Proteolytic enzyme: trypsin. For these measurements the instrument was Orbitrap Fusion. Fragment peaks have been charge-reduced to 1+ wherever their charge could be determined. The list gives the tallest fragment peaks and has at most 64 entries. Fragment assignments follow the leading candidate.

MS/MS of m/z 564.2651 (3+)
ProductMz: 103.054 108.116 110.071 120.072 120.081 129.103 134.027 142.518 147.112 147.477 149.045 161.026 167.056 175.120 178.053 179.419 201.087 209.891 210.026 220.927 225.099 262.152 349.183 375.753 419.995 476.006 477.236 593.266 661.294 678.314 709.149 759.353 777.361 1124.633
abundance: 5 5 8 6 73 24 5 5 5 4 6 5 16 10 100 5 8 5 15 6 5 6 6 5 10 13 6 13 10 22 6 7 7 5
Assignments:
ion	m/z
y1	175.120
y2	262.152
y3	349.183
y4	477.236
y6	678.314
b2	201.087
y6-NH3	661.294
b6-H2O	593.266
b8-H2O	777.361
Imm-H	110.071
Imm-F	120.081
ID: EAVSHSPSAFNSQSSR
Probability: 0.90
Competing matches: nothing close
Chemical formula: C69H107N23O27
Calculated monoisotopic mass: 1689.7707 Da
Cleavages seen: 6 of 15
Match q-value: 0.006
Observed mass: 1689.773 Da